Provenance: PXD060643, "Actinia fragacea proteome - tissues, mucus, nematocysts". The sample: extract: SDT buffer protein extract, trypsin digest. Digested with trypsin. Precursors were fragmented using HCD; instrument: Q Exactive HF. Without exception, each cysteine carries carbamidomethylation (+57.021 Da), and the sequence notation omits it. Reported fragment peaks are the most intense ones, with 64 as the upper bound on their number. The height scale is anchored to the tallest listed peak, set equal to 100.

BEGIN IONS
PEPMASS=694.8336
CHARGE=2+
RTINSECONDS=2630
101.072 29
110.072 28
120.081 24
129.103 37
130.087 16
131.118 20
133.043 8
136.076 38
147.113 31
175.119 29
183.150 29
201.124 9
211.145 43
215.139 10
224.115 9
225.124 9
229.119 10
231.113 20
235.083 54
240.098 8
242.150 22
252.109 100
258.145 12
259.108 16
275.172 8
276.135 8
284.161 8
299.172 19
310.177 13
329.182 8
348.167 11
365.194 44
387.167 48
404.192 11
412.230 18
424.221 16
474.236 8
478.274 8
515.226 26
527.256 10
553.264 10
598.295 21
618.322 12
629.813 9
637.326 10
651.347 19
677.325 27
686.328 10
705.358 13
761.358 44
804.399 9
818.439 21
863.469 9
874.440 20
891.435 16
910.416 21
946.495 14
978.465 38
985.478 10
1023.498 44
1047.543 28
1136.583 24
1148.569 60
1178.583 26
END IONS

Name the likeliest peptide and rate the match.
(-17.03)-QFQQLYADHQK, 99%

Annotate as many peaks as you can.
387.167 [b3] | 761.358 [y6] | 136.076 [imm Y] | 129.103 [y1-H2O] | 147.113 [y1] | 101.072 [imm Q] | 110.072 [imm H] | 515.226 [b4] | 120.081 [imm F] | 598.295 [y5] | 231.113 [a2] | 874.440 [y7] | 412.230 [y3] | 130.087 [y1-NH3] | 259.108 [b2] | 258.145 [y2-NH3] | 404.192 [int(FQQ)] | 527.256 [y4] | 985.478 [y8-NH3] | 275.172 [y2]

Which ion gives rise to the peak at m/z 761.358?
Identity of m/z 761.358: y6 - the last 6 residues (YADHQK), charge 1+.

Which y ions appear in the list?
y1, y2, y3, y4, y5, y6 and y7.

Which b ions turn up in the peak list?
b2, b3 and b4.

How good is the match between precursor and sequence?
That is an error of +0.4 ppm, since the calculated m/z is 694.8333.